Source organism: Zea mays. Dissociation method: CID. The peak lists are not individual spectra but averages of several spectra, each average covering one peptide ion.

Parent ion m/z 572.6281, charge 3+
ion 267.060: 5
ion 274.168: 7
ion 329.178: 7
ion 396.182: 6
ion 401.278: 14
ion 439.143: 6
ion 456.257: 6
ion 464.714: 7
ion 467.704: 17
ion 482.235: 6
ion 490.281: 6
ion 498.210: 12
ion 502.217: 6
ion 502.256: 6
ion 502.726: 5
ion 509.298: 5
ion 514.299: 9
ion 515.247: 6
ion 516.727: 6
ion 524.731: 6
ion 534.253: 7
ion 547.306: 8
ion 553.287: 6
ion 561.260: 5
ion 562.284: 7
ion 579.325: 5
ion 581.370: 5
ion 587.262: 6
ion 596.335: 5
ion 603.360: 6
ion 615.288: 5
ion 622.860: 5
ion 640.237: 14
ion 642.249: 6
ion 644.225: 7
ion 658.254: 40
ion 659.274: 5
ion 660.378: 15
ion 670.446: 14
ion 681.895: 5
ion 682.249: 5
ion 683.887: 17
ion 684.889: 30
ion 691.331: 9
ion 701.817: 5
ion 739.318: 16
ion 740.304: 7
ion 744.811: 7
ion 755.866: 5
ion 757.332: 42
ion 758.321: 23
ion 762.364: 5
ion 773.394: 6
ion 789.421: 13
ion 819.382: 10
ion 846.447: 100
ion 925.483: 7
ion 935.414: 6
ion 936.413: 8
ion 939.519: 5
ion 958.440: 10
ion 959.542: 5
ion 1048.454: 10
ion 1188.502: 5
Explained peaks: 490.281 y(4); 603.360 y(5) +L; 660.378 y(6) +G; 789.421 y(7) +E; 846.447 y(8) +G; 959.542 y(9) +I; 658.254 b(6); 757.332 b(7) +V; 640.237 b(6)-H2O; 739.318 b(7)-H2O; 740.304 b(7)-NH3
Ranked matches: {"QDEGLDVIGEGLETLK": "90%"}
Chemical formula: C73H122N18O29 | Calculated monoisotopic mass: 1714.8625 Da | Bond coverage: 7 of 15 | Order not shown by the fragments: Q1-D6, E13-K16